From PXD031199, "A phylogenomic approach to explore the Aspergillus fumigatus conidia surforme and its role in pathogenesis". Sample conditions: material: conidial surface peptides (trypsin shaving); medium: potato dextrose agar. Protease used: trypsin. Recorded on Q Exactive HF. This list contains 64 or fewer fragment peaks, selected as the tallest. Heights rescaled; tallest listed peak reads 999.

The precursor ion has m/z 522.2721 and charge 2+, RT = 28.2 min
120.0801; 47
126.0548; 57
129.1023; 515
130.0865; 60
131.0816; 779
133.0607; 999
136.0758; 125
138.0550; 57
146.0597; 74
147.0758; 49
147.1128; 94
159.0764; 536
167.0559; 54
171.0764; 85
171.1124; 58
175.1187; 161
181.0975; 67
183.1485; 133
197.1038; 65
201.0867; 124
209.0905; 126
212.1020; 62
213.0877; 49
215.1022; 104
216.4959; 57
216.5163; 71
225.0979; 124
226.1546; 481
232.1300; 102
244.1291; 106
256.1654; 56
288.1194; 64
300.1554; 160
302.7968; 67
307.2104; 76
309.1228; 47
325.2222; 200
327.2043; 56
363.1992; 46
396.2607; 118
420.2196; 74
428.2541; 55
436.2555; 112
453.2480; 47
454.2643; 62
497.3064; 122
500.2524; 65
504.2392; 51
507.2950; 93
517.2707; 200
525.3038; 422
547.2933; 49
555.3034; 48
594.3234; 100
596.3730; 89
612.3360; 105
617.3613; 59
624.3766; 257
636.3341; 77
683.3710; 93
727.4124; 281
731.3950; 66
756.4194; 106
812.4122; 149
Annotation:
| m/z | ion |
|---|---|
| 131.0816 | a2 |
| 133.0607 | y1 |
| 159.0764 | b2 |
| 215.1022 | y2-NH3 |
| 232.1300 | y2 |
| 288.1194 | b3 |
| 300.1554 | int(VAE) |
| 325.2222 | int(PKV) |
| 396.2607 | int(PKVA) |
| 454.2643 | int(EPKV) |
| 525.3038 | int(PKVAE) |
| 594.3234 | b6-H2O |
| 612.3360 | b6 |
| 683.3710 | b7 |
| 756.4194 | y7 |
| 812.4122 | b8 |
Proposed sequence: SAEPKVAEVN
Estimated confidence: 99%
Competing matches: nothing close
Formula: C44H74N12O17; Calculated monoisotopic mass: 1042.5295 Da; Bonds covered: 6 of 9; Termini: one end was not made by the enzyme